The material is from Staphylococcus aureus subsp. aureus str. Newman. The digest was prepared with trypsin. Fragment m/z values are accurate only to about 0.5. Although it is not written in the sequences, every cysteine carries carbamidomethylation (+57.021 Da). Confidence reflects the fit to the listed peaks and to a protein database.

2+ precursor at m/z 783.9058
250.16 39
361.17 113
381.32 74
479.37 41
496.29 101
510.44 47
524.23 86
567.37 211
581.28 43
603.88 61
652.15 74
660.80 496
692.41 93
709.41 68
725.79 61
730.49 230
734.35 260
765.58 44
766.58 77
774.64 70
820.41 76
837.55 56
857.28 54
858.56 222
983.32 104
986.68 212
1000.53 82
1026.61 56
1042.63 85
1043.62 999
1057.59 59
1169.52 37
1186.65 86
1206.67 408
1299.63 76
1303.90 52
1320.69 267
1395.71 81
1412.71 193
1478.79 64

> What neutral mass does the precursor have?
Neutral mass = 2 × (m/z − 1.00728) = 1565.797 Da.

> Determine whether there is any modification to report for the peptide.
Yes, the peptide carries a heavy SILAC label on K13.

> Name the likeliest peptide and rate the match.
VFNYGQQYGELIK(+8) - high

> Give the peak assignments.
y3 +LIK(+8) at 381.32, y4 +E at 510.44, y5 +G at 567.37, y6 +Y at 730.49, y7 +Q at 858.56, y8 +Q at 986.68, y9 +G at 1043.62, y10 +Y at 1206.67, y10 2+ at 603.88, y11 +N at 1320.69, y11 2+ at 660.80, y12 2+ +F at 734.35, b3 +VFN at 361.17, b4 +Y at 524.23, b5 +G at 581.28, b6 +Q at 709.41, b7 +Q at 837.55, b8 +Y at 1000.53, b9 +G at 1057.59, b10 +E at 1186.65, b11 +L at 1299.63, b12 +I at 1412.71, y2-H2O at 250.16, y9-NH3 at 1026.61, b6-NH3 at 692.41, b7-NH3 at 820.41, b8-NH3 at 983.32, b10-NH3 at 1169.52, b12-NH3 at 1395.71, a4 at 496.29

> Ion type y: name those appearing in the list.
y3, y4, y5, y6, y7, y8, y9, y10, y11 and y12.

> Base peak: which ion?
The annotation at m/z 1043.62 is y9, which stands for the last 9 residues (GQQYGELIK), charge 1+.

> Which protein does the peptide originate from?
Uncharacterized protein SAV1226 (SAV1226, Q99UP2), residues 291 to 303.